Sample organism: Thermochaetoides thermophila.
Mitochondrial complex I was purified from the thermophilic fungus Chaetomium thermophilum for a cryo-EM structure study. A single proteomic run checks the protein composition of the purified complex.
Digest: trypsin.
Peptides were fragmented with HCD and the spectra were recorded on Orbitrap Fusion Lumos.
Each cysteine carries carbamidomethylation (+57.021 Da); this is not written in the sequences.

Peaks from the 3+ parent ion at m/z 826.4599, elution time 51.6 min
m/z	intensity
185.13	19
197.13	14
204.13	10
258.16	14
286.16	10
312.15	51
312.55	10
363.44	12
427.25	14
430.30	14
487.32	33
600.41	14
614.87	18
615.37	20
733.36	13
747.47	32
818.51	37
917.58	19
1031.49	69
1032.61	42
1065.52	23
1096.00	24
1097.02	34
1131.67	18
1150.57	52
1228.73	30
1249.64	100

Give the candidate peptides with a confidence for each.
- AIIEITNHEEVPVDVAFIGGILK: 0.99

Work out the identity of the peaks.
1249.64: b_11
1150.57: b_10
312.15: internal-PVD
1032.61: y_10
818.51: y_8
487.32: y_5
747.47: y_7
1228.73: y_12
615.37: y_12²⁺ isotope
185.13: b_2
917.58: y_9
614.87: y_12²⁺
1131.67: y_11
430.30: y_4
197.13: internal-VP
427.25: b_4
600.41: y_6

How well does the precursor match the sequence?
From the calculated m/z, 826.4599, an error of +0.1 ppm follows.

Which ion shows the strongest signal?
For m/z 1249.64, the assignment is b_11: the first 11 residues (AIIEITNHEEV), charge 1+.

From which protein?
Translocon-associated protein subunit alpha (CTHT_0065860, G0SGC8, Chaetomium thermophilum), residues 67 to 89.